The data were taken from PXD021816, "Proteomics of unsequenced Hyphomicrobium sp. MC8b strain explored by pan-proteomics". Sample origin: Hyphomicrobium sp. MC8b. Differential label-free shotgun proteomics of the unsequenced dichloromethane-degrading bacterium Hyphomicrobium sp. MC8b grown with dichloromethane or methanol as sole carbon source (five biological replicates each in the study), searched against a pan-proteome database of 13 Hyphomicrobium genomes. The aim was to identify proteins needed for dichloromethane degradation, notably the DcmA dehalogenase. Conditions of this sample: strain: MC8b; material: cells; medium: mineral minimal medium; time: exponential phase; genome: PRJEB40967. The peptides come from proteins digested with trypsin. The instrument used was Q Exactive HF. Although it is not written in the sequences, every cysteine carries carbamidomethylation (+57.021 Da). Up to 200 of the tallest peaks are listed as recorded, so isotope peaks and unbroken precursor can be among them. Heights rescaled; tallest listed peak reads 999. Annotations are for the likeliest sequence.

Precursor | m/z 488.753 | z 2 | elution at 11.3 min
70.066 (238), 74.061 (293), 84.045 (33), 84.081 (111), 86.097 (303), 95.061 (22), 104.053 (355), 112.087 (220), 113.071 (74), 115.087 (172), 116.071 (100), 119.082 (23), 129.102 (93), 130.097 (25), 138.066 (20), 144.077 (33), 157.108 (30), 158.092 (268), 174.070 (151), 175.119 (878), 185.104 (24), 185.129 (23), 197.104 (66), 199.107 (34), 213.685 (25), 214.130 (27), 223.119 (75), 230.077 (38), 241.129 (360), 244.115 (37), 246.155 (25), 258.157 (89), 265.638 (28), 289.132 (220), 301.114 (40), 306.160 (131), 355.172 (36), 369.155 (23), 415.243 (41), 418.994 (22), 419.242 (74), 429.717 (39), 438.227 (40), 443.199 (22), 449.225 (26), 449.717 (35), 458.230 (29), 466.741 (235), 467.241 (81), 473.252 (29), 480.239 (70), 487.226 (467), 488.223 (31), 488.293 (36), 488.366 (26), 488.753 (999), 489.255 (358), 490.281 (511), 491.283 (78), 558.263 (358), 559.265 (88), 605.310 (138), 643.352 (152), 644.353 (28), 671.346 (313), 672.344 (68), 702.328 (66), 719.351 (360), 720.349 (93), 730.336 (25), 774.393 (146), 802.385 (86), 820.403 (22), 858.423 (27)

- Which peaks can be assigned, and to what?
  - 175.119: y1 +R
- 306.160: y2 +M
- 419.242: y3 +L
- 605.310: y5 +DA
- 719.351: y6 +N
- 438.227: y7(2+) +R
- 258.157: b2 +TR
- 244.115: b4(2+) +ND
- 558.263: b5 +A
- 671.346: b6 +L
- 802.385: b7 +M
- 157.108: y1-H2O
- 158.092: y1-NH3
- 289.132: y2-NH3
- 473.252: y4-NH3
- 702.328: y6-NH3
- 858.423: y7-NH3
- 429.717: y7-NH3(2+)
- 241.129: b2-NH3
- 355.172: b3-NH3
- 74.061: a1
- 643.352: a6
- 774.393: a7
- 480.239: p-NH3(2+)
- 488.753: p(2+)
- 185.129: internal AL
- 230.077: internal ND
- 301.114: internal NDA
- 86.097: imm. L/I
- 104.053: imm. M
- 112.087: imm. R-NH3
- 489.255: p(2+) iso1
- 559.265: b5 iso1
- 644.353: a6 iso1
- 672.344: b6 iso1
- 720.349: y6 iso1

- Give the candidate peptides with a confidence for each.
  TRNDALMR
ID confidence: 0.99

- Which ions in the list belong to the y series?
  y1, y2, y3, y5, y6 and y7.

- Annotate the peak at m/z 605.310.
  The signal at m/z 605.310 is annotated y5: the last 5 residues (DALMR), charge 1+.

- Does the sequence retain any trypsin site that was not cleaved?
  1, namely after R2.

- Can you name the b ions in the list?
  b2, b4, b5, b6 and b7.